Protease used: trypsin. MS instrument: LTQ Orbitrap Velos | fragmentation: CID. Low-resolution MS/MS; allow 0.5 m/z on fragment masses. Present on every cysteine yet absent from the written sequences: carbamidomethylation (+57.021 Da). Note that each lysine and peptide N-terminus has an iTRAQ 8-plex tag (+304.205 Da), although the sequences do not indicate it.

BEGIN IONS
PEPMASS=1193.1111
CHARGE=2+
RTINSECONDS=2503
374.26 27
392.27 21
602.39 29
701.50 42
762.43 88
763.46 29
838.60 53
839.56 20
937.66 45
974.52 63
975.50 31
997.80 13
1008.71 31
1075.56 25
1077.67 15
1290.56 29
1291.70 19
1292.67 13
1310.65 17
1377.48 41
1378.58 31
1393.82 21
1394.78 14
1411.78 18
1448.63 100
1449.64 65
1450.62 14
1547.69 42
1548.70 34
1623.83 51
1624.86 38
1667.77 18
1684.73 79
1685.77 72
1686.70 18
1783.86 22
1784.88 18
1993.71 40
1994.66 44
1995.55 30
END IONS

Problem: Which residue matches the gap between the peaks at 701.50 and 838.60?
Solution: They sit 137.10 apart, and that matches histidine (H) (residue mass 137.06).

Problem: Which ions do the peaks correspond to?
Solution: 1448.63 is y_13, 762.43 is y_6, 1684.73 is y_15, 1685.77 is y_15 13C, 1449.64 is y_13 13C, 974.52 is y_8, 838.60 is b_5, 1623.83 is b_13, 937.66 is b_6, 1994.66 is y_18 13C, 1547.69 is y_14, 701.50 is b_4, 1377.48 is y_12, 1993.71 is y_18, 1624.86 is b_13 13C, 1548.70 is y_14 13C, 1008.71 is b_7, 1378.58 is y_12 13C, 975.50 is y_8 13C, 763.46 is y_6 13C, 1290.56 is y_11, 602.39 is b_3, 1075.56 is y_9, 1783.86 is y_16, 1393.82 is b_11-H2O, 392.27 is b_1, 839.56 is b_5 13C, 1291.70 is y_11 13C, 1411.78 is b_11, 1667.77 is y_15-NH3, 1784.88 is y_16 13C, 1310.65 is b_10, 1077.67 is b_8-H2O, 997.80 is y_18++

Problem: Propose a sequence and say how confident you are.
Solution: {"SPLVHVASSQTPDTEEDLR": "99%"}